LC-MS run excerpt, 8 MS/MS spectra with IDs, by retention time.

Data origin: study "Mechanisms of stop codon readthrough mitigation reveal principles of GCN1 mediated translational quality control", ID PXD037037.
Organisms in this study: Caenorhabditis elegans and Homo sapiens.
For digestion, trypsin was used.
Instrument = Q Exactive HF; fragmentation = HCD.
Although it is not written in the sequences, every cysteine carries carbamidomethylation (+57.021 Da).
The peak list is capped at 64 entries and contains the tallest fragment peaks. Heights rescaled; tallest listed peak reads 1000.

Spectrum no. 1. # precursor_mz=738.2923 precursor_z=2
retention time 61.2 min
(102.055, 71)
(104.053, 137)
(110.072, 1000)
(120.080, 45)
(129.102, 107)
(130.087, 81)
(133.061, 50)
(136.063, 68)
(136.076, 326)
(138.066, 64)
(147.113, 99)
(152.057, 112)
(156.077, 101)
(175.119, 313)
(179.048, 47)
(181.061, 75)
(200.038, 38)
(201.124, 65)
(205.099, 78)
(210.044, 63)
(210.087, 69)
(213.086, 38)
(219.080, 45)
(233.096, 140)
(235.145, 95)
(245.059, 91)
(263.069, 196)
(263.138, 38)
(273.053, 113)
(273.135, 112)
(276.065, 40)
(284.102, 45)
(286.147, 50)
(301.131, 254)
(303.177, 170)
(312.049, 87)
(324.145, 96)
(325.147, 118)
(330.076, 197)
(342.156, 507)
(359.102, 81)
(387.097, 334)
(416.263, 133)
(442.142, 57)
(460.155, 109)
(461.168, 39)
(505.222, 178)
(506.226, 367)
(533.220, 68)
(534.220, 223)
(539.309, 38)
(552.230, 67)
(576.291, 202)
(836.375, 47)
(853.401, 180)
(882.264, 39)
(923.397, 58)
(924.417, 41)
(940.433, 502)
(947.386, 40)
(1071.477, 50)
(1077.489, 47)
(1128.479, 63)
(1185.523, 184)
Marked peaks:
102.055: a1
104.053: imm(M)
136.076: imm(Y)
175.119: y1
286.147: y2-NH3
303.177: y2
416.263: y3
576.291: y4
836.375: y6-NH3
853.401: y6
882.264: b8-NH3
923.397: y7-NH3
940.433: y7
1071.477: y8
1128.479: y9
1185.523: y10
Match: ECGGMSNYCIQR picked at isotope +1 (90%)
PTMs: only the fixed ones | Share of listed intensity explained: 29% | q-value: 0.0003 | Organism: Caenorhabditis elegans | Neutral mass: 1474.570 Da (M+1 peak) | Residues the ladder does not order: E1-C2, N7-Y8

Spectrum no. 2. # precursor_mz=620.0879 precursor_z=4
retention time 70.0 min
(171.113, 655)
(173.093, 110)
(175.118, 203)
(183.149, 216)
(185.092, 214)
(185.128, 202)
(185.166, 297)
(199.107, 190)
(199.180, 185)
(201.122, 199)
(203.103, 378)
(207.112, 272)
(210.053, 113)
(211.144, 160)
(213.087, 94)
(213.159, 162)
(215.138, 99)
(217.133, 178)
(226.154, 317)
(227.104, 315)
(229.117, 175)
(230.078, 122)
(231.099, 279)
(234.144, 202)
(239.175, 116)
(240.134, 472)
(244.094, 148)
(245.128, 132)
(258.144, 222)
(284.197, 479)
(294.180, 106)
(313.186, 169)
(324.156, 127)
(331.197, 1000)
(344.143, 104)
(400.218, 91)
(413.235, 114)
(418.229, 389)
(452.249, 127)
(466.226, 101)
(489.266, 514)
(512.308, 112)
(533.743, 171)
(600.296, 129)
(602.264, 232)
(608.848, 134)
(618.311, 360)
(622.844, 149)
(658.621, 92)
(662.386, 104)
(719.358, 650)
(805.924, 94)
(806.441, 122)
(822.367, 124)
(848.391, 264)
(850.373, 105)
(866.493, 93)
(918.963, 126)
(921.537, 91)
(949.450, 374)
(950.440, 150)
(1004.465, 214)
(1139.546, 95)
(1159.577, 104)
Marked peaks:
171.113: b2
183.149: PI-CO internal
185.092: SP internal
185.128: AI internal
185.166: IV-CO internal
199.107: PE-CO internal
201.122: VE-CO internal
203.103: TE-CO internal
211.144: PI internal
213.087: TE-H2O internal
213.159: IV internal
215.138: IT internal
226.154: KP internal
227.104: PE internal
229.117: VE internal
231.099: TE internal
234.144: y2
240.134: EK-H2O internal
258.144: EK internal
284.197: b3
313.186: y3-H2O
324.156: PEP internal
331.197: y3
400.218: y4-H2O
418.229: y4
452.249: KPEP internal
466.226: y9-H2O++
489.266: y5
512.308: b5
600.296: y6-H2O
618.311: y6
662.386: PKPEPI internal
719.358: y7
805.924: y15++
806.441: b15-NH3++
848.391: y8
866.493: b8
918.963: y17++
949.450: y9
1159.577: y11
Match: VAIVEKPEPKPEPITETEASPSK picked at isotope +1 (99%)
PTMs: none | Share of listed intensity explained: 75% | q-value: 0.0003 | Organism: Caenorhabditis elegans | Neutral mass: 2476.322 Da (M+1 peak) | Residues the ladder does not order: V1-A2, V4-E5, P7-E8, P9-E12, P13-I14, S22-K23

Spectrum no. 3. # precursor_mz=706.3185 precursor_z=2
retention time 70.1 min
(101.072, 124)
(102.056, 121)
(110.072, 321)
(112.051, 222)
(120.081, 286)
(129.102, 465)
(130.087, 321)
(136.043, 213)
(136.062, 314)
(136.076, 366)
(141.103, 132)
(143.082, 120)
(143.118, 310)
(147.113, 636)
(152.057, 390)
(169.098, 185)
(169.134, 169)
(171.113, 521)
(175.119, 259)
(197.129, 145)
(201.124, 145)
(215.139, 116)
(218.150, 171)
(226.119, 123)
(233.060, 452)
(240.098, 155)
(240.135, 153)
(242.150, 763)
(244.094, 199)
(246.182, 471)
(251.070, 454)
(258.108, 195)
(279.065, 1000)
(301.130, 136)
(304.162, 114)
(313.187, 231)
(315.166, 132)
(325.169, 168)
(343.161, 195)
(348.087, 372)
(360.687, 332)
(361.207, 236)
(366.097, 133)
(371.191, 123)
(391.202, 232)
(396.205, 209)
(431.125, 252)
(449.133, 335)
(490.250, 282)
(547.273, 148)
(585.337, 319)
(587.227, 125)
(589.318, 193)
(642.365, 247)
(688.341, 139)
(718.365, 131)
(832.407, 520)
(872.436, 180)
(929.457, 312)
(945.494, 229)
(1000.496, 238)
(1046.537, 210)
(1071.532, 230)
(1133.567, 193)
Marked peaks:
102.056: imm(E)
129.102: y1-H2O
130.087: y1-NH3
136.043: a1
147.113: y1
246.182: y2
251.070: a2
279.065: b2
343.161: NEV internal
348.087: b3-H2O
361.207: y3
366.097: b3
449.133: b4-H2O
490.250: y4
589.318: y5
718.365: y6
832.407: y7
945.494: y8
1046.537: y9
1133.567: y10
Match: M[Dioxidation]DSTLNEVEDVK (85%)
PTMs: dioxidation on M1 | Share of listed intensity explained: 40% | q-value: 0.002 | Organism: Caenorhabditis elegans | Neutral mass: 1410.622 Da | Residues the ladder does not order: M1-D2

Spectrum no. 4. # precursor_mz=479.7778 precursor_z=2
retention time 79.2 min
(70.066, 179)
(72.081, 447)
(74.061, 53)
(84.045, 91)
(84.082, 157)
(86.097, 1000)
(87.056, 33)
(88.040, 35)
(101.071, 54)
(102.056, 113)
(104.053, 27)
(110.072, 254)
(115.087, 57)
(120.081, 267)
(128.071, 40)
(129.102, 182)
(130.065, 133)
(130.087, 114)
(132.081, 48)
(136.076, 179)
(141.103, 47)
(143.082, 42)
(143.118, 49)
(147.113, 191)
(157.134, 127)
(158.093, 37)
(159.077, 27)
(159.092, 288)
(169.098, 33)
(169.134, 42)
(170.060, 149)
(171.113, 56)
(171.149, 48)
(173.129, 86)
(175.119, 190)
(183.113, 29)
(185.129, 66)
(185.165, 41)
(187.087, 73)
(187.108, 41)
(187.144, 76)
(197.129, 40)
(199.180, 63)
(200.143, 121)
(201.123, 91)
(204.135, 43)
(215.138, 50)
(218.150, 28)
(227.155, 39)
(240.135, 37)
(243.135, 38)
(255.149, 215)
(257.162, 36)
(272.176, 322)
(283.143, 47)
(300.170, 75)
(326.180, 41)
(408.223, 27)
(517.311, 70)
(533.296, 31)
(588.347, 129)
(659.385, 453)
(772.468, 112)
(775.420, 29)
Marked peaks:
72.081: imm(V)
86.097: imm(L/I)
115.087: AA-CO internal
143.082: AA internal
157.134: LA-CO internal
158.093: y1-NH3
159.092: imm(W)
169.098: SV-H2O internal
175.119: y1
185.129: LA internal
187.108: SV internal
257.162: y2-NH3
272.176: a2
300.170: b2
517.311: y5
588.347: y6
659.385: y7
772.468: y8
Match: WLAAGSVVR (99%)
PTMs: none | Share of listed intensity explained: 48% | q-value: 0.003 | Neutral mass: 957.541 Da | Termini: one end was not made by the enzyme | Residues the ladder does not order: G5-V8

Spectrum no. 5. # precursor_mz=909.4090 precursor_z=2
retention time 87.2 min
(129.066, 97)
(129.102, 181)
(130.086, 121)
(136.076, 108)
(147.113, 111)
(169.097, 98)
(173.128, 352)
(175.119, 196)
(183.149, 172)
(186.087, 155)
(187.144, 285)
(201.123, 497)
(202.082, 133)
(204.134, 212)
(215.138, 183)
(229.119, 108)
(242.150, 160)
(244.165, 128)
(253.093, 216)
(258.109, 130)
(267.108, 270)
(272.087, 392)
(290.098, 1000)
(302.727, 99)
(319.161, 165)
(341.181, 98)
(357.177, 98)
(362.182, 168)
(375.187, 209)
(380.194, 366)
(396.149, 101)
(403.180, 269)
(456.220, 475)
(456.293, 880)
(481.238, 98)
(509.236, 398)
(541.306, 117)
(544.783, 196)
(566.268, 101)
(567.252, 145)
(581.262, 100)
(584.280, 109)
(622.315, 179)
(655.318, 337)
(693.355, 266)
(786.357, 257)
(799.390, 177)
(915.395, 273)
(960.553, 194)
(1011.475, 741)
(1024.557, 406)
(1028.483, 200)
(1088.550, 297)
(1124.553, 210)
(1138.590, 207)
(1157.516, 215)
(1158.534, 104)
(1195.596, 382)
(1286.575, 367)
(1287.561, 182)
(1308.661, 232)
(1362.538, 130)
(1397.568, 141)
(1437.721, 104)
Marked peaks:
129.102: y1-H2O
130.086: y1-NH3
147.113: y1
204.134: y2
272.087: b3-H2O
290.098: b3
319.161: y3
357.177: DLQ internal
375.187: a4
403.180: b4
456.220: y4
566.268: y5-H2O
567.252: y5-NH3
584.280: y5
655.318: y6
786.357: y7
915.395: y8
1028.483: y9
1157.516: y10
1286.575: y11
Match: SSDLQEELEMAQHDGK picked at isotope +1 (99%)
PTMs: none | Share of listed intensity explained: 35% | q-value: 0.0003 | Organism: Caenorhabditis elegans | Neutral mass: 1816.803 Da (M+1 peak) | Residues the ladder does not order: S1-D3

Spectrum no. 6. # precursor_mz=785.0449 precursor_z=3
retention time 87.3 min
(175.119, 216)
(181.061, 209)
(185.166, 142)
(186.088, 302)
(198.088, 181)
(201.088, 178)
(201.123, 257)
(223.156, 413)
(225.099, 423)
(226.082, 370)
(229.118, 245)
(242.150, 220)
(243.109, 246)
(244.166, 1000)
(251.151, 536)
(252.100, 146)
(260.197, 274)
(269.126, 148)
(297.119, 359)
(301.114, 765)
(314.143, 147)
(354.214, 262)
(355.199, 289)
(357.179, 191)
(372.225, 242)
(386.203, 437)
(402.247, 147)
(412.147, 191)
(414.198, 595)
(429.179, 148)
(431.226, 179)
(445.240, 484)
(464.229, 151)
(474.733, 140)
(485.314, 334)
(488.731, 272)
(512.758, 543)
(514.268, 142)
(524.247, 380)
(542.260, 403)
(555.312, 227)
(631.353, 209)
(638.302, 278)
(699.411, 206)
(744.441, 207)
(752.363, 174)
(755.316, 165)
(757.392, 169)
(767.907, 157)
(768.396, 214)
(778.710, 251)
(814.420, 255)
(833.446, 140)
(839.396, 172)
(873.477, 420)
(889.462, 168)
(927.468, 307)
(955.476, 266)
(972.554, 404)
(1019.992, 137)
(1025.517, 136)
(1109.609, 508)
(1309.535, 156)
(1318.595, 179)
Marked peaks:
175.119: y1
225.099: b2-H2O
226.082: b2-NH3
243.109: b2
297.119: b3-NH3
314.143: b3
402.247: y4
555.312: y10++
631.353: y6
744.441: y7
767.907: y14-NH3++
778.710: p-H2O+++
833.446: y15++
873.477: y8
889.462: y16-NH3++
955.476: y17++
972.554: y9
1019.992: y18++
1109.609: y10
Match: QNAEDENQNSIHVELTQAVGR picked at isotope +1 (99%)
PTMs: none | Share of listed intensity explained: 28% | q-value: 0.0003 | Organism: Caenorhabditis elegans | Neutral mass: 2352.113 Da (M+1 peak) | Residues the ladder does not order: Q1-N2, D5-E6, N7-I11, T16-Q17, A18-G20

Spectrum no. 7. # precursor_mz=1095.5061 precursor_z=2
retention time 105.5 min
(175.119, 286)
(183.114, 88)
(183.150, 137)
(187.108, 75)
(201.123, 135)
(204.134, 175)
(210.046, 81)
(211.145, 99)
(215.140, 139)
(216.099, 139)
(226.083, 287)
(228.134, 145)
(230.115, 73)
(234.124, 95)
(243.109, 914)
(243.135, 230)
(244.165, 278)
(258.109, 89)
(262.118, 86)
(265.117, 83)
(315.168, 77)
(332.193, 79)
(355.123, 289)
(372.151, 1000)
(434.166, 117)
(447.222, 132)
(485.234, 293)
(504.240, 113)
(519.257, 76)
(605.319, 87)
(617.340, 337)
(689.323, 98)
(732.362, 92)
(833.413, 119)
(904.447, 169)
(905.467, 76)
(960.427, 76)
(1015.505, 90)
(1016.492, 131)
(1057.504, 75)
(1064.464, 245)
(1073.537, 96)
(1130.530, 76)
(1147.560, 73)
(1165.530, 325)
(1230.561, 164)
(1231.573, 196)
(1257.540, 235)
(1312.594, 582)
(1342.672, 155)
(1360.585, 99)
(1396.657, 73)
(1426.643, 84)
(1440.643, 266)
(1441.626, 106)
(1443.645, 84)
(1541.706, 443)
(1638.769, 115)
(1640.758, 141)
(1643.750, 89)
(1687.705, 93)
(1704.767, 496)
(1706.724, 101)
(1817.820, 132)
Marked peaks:
175.119: y1
215.140: EI-CO internal
216.099: TN internal
226.083: b2-NH3
228.134: NI internal
230.115: TQ internal
243.109: b2
243.135: EI internal
258.109: QE internal
265.117: YT internal
355.123: b3-NH3
372.151: b3
485.234: b4
617.340: y5
732.362: y6
833.413: y7
904.447: y8
1064.464: y9
1165.530: y10
1312.594: y11
1440.643: y12
1541.706: y13
1704.767: y14
1817.820: y15
Match: NQEIYTQFTCATDTNNIR picked at isotope +1 (99%)
PTMs: only the fixed ones | Share of listed intensity explained: 62% | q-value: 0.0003 | Organism: Caenorhabditis elegans | Neutral mass: 2188.998 Da (M+1 peak) | Residues the ladder does not order: N1-Q2, T14-I17

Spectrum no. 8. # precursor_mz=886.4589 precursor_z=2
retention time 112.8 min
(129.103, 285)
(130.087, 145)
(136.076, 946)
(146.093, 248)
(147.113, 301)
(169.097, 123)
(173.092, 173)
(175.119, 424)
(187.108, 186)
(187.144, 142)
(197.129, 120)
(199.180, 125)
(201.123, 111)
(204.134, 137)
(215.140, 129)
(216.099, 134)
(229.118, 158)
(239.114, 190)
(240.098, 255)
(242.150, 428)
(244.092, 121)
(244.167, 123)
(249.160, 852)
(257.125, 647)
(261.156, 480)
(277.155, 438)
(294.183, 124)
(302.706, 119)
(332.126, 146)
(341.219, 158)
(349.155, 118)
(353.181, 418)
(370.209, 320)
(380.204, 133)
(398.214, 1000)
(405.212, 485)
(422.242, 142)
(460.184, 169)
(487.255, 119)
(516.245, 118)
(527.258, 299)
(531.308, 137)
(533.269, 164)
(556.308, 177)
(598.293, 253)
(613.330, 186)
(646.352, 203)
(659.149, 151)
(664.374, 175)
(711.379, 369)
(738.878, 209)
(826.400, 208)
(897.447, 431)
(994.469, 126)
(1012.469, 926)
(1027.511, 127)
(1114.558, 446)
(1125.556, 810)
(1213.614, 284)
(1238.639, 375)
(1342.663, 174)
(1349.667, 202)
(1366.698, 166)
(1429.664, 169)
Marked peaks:
129.103: y1-H2O
130.087: y1-NH3
136.076: imm(Y)
147.113: y1
187.108: y2-NH3
201.123: ID-CO internal
204.134: y2
229.118: ID internal
242.150: LQ internal
249.160: a2
257.125: QQ internal
261.156: y3
277.155: b2
370.209: LQQ internal
380.204: y4-H2O
398.214: y4
405.212: b3
516.245: b4-NH3
527.258: y5
533.269: b4
598.293: y6
646.352: b5
711.379: y7
738.878: y14-H2O++
826.400: y8
897.447: y9
1012.469: y10
1125.556: y11
1238.639: y12
1349.667: y13-NH3
1366.698: y13
Match: YLQQLIDADLAEHGGK picked at isotope +1 (99%)
PTMs: none | Share of listed intensity explained: 66% | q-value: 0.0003 | Organism: Caenorhabditis elegans | Neutral mass: 1770.903 Da (M+1 peak) | Residues the ladder does not order: Y1-L2